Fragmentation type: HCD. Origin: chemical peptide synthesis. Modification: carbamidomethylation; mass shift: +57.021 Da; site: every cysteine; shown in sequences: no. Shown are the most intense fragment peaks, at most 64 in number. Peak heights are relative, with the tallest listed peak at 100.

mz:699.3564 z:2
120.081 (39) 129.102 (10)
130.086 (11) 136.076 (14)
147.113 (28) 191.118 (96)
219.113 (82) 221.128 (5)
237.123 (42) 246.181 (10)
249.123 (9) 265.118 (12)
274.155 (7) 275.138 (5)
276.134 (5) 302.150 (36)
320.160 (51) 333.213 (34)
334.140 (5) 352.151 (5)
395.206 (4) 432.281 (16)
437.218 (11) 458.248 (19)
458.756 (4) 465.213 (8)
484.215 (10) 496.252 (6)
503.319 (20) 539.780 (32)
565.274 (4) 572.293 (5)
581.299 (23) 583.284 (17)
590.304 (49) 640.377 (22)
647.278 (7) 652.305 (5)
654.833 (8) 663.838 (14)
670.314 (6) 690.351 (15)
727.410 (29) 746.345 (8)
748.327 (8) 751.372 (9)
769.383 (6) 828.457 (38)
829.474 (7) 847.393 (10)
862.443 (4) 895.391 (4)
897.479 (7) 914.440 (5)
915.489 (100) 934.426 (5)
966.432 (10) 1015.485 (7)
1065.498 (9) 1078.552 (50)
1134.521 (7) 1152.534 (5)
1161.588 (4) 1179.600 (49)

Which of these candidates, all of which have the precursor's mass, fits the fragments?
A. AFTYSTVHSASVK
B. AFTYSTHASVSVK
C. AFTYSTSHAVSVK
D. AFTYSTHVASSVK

C, AFTYSTSHAVSVK. Count of matched b and y ions: 16 for A, 18 for B, 21 for C and 16 for D.

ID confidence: 99%
Assigned peaks: 147.113 (y1) | 246.181 (y2) | 333.213 (y3) | 432.281 (y4) | 503.319 (y5) | 640.377 (y6) | 727.410 (y7) | 828.457 (y8) | 915.489 (y9) | 458.248 (y9 2+) | 1078.552 (y10) | 539.780 (y10 2+) | 1179.600 (y11) | 590.304 (y11 2+) | 663.838 (y12 2+) | 219.113 (b2) | 320.160 (b3) | 895.391 (b8) | 966.432 (b9) | 1065.498 (b10) | 1152.534 (b11) | 129.102 (y1-H2O) | 130.086 (y1-NH3) | 897.479 (y9-H2O) | 1161.588 (y11-H2O) | 581.299 (y11-H2O 2+) | 654.833 (y12-H2O 2+) | 302.150 (b3-H2O) | 465.213 (b4-H2O) | 1134.521 (b11-H2O) | 191.118 (a2) | 690.351 (precursor-H2O 2+) | 221.128 (internal FT-CO) | 237.123 (internal TY-CO) | 249.123 (internal FT) | 265.118 (internal TY) | 334.140 (internal TYS-H2O) | 352.151 (internal TYS) | 395.206 (internal SHAV) | 120.081 (imm. F) | 136.076 (imm. Y)